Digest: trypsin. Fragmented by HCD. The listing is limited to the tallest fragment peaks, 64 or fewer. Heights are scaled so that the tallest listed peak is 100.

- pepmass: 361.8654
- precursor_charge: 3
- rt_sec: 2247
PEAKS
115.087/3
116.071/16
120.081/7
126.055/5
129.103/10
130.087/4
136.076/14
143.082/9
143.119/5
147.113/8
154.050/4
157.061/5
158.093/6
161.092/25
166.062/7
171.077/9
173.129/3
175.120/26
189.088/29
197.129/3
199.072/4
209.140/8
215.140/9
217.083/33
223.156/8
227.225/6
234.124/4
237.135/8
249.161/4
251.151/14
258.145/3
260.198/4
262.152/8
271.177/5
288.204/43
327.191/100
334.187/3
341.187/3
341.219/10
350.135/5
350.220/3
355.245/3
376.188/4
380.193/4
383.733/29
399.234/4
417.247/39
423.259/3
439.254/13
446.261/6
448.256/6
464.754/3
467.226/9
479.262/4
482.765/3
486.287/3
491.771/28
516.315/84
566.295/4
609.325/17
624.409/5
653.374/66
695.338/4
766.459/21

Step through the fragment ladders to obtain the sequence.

The precursor appears at m/z 361.8654 with charge 3+; its neutral mass is 1082.574 Da.

With water plus a proton (19.018) as the starting point, the y ladder from the C-terminus reads:
y1 175.120: +156.102 = R
y2 288.204: +113.084 = L/I
y3 417.247: +129.043 = E
y4 516.315: +99.068 = V
y5 653.374: +137.059 = H
y6 766.459: +113.085 = L/I
From the last y ion up to MH+: 317.12 = a gap (could be M + W, in either order)

These singly charged ions give only part of the sequence: <gap 317.12>LHVELR. Leu and Ile weigh the same, so both are written L.

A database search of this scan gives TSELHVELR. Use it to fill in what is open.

TSE weighs 317.122, for the gap of 317.12.
Its calculated mass is 1082.572 Da, and the precursor gives 1082.574.

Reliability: firm
Labelled peaks: y1-NH3 158.093; a2 161.092; b2-H2O 171.077; y1 175.120; b2 189.088; internal SE-H2O 199.072; internal HV-CO 209.140; internal SE 217.083; internal LH-CO 223.156; internal HV 237.135; internal LH 251.151; y2-NH3 271.177; y2 288.204; y5^2 327.191; internal LHV 350.220; internal ELH 380.193; y6^2 383.733; y3-H2O 399.234; y3 417.247; y7-H2O^2 439.254; y7^2 448.256; internal SELH 467.226; internal ELHV 479.262; y8-H2O^2 482.765; y8^2 491.771; y4 516.315; y5 653.374; y6 766.459